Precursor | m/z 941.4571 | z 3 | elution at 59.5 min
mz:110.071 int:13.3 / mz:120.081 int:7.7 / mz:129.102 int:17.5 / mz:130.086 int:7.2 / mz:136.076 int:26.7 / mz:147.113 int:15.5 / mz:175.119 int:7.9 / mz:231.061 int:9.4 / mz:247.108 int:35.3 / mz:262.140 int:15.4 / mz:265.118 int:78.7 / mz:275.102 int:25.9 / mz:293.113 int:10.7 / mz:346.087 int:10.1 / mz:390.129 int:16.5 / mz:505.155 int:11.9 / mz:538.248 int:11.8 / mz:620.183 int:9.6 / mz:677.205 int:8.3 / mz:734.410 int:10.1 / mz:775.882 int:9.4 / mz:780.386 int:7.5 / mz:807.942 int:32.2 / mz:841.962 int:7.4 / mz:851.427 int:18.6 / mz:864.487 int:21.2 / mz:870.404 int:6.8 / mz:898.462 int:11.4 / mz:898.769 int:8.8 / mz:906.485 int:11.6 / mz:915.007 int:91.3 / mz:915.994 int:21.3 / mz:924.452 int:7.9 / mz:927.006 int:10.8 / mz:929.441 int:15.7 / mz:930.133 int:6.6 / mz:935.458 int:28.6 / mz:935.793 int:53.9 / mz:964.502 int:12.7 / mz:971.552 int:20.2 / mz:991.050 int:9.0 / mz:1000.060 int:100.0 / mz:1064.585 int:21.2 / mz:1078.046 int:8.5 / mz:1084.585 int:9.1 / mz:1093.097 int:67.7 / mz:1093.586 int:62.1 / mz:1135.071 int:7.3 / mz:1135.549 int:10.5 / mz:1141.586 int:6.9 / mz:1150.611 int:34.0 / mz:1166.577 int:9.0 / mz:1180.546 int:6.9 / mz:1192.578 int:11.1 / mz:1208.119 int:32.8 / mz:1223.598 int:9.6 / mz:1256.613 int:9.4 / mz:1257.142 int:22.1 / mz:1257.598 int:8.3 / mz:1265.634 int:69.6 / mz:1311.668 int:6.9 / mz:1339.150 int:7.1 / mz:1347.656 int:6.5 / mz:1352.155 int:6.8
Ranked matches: {"EYDDN(+0.98)GEGITIFRPLHLANKFEDK": "very high"}
PTMs: deamidation on N5
Monoisotopic mass: 2821.3559 Da
Precursor error: -2.3 ppm
Bond coverage: 17 of 23
Protein: Protein disulfide-isomerase A3 (Pdia3, P27773)
Location: 195-218
Peak identities: 147.113 (y(1)); 262.140 (y(2)); 538.248 (y(4)); 780.386 (y(6)); 851.427 (y(7)); 964.502 (y(8)); 734.410 (y(12)++); 807.942 (y(13)++); 864.487 (y(14)++); 915.007 (y(15)++); 971.552 (y(16)++); 1000.060 (y(17)++); 1064.585 (y(18)++); 1093.097 (y(19)++); 1150.611 (y(20)++); 1208.119 (y(21)++); 1265.634 (y(22)++); 293.113 (b(2)); 129.102 (y(1)-H2O); 130.086 (y(1)-NH3); 991.050 (y(17)-H2O++); 1084.585 (y(19)-NH3++); 275.102 (b(2)-H2O); 390.129 (b(3)-H2O); 505.155 (b(4)-H2O); 620.183 (b(5)-H2O); 677.205 (b(6)-H2O); 265.118 (a(2)); 935.458 (precursor-H2O+++); 935.793 (precursor-NH3+++); 231.061 (int. DD); 346.087 (int. DDN(+0.98)); 110.071 (imm(H)); 120.081 (imm(F)); 136.076 (imm(Y))

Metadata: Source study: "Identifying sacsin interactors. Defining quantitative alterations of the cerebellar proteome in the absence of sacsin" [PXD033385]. Organisms in this study: Homo sapiens and Mus musculus. Conditions of this sample: strain: C57BL/6; material: cerebellum; genotype: wild type; extract: whole tissue lysate (8 M urea); method: Orbitrap Exploris 480. The protease here was trypsin. Fragmentation: HCD.